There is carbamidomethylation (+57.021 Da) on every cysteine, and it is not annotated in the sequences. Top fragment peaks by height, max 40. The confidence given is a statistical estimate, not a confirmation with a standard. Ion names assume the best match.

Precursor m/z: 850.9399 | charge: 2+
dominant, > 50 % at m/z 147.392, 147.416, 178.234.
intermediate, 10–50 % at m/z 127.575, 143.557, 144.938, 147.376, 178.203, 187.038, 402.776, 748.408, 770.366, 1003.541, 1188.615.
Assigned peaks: y8 (748.408), y11 (1003.541), y14 (1188.615)
Suggested sequence: VSPASAGGASPAPPAAAGHK - 60%
Observed mass: 1699.865 Da

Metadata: The study covers Spodoptera frugiperda and Trichoplusia ni. Sample conditions: strain: High Five; material: cells; extract: tryptic peptides, high pH reversed-phase prefractionated; method: MaxQuant Andromeda peak list, HCD FTMS. Peptides were produced with trypsin as the protease. Where isotope peaks gave a fragment's charge, it was converted to its singly charged m/z.